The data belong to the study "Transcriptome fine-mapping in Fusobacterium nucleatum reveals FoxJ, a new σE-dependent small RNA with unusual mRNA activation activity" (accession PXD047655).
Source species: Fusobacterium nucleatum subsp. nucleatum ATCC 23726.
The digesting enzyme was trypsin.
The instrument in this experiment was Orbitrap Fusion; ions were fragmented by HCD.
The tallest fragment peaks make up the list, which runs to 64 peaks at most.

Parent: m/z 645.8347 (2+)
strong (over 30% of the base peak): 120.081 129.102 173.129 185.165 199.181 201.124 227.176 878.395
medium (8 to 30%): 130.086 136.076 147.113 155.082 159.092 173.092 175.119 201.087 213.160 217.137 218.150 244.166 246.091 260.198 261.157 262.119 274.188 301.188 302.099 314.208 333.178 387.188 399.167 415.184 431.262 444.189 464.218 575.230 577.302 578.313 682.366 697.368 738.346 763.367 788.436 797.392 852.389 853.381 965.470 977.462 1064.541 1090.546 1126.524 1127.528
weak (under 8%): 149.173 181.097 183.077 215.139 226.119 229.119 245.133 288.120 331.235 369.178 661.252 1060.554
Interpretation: TVLVN[+0.9840]GELMDAK
Estimated confidence: 0.99
Error: +0.9 ppm
Bond coverage: 9 of 11
Precursor neutral mass: 1289.655 Da
Order not shown by the fragments: T1-V2, G6-E7
Fragment assignments:
y1 147.113
y2 218.150
y3 333.178
y4 464.218
y5 577.302
y7 763.367
y8 878.395
y9 977.462
y10 1090.546
b2 201.124
b3 314.208
y1-H2O 129.102
y1-NH3 130.086
b11-NH3 1127.528
a2 173.129
internal N[+0.9840]GE 302.099
internal N[+0.9840]GEL 415.184